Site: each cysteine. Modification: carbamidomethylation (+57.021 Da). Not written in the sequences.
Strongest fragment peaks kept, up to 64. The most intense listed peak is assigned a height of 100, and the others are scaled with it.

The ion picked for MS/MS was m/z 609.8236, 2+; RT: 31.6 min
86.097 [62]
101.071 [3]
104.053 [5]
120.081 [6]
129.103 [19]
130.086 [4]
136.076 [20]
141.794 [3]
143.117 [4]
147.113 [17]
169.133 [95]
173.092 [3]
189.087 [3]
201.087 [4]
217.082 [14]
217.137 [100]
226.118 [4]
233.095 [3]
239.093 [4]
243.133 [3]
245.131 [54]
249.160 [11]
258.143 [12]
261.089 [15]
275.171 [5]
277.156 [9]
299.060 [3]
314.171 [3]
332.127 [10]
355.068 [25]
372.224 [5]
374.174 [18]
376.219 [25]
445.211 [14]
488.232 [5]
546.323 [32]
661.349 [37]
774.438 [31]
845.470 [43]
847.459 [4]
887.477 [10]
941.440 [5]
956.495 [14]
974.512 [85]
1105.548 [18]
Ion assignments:
147.113  y1+
275.171  y2+
376.219  y3+
546.323  y5+
661.349  y6+
774.438  y7+
845.470  y8+
974.512  y9+
1105.548  y10+
245.131  b2+
374.174  b3+
445.211  b4+
129.103  y1-H2O+
130.086  y1-NH3+
258.143  y2-NH3+
956.495  y9-H2O+
217.137  a2+
173.092  EA-CO internal
201.087  EA internal
233.095  ME-CO internal
261.089  ME internal
314.171  EAI internal
332.127  MEA internal
86.097  imm. L/I
101.071  imm. Q
104.053  imm. M
Best candidate: LMEAIDGLTQK (firm)
Elemental formula: C52H91N13O18S
Backbone bonds with an ion: 9 of 10
Source protein: Interferon-related developmental regulator 1 (NEZAVI_LOCUS6944, A0A9P0H7Y9)
Protein's organism: Nezara viridula
Measured neutral mass: 1217.633 Da
Order not shown by the fragments: G7-L8

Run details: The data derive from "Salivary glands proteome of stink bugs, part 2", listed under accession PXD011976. This sample is of Nezara viridula origin. Conditions of this sample: material: salivary glands; sex and stage: mature female; extract: soluble protein extract, trypsin digest. The proteins had been digested by trypsin. Instrument of acquisition: Q Exactive Plus.